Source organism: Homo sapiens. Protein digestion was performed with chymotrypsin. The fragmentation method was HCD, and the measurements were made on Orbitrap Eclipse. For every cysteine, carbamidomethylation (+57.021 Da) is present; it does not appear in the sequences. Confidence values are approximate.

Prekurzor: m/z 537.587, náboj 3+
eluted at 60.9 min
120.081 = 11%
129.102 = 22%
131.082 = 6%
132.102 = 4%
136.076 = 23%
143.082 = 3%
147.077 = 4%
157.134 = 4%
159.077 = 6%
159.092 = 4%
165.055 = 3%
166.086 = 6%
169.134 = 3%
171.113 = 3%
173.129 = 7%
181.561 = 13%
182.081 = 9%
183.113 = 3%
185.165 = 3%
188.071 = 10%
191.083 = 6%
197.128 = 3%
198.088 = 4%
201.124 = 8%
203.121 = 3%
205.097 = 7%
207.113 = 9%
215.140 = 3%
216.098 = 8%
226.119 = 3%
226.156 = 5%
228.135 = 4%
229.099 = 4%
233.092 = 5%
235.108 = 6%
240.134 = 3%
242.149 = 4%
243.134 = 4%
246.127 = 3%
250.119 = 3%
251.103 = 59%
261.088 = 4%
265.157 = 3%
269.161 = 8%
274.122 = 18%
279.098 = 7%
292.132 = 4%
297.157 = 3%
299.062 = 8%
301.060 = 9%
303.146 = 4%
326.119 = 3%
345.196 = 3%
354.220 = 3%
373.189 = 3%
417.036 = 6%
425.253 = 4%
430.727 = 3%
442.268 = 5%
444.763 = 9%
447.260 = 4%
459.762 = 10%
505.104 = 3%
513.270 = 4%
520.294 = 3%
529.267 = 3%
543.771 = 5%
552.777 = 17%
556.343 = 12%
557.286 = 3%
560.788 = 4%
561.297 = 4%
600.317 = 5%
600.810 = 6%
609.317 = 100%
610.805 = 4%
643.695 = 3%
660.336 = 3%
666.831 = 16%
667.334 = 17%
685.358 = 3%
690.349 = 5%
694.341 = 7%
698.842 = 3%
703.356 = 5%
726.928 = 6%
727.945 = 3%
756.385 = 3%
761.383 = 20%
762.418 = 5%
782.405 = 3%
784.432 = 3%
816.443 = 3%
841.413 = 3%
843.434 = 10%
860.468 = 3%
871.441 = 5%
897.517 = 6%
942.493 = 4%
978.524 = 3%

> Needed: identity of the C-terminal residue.
Leucine or isoleucine, written L/I.

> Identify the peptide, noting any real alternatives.
DYDPSDRPRFTEL
Estimated probability: 0.99

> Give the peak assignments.
mz,ion
120.081,imm. F
132.102,y1
136.076,imm. Y
243.134,y2-H2O
251.103,a2
261.088,b2-H2O
279.098,b2
459.762,y7 2+
560.788,y9 2+
600.317,y10-H2O 2+
600.810,y10-NH3 2+
609.317,y10 2+
666.831,y11 2+
667.334,y11 2+ iso1
762.418,y6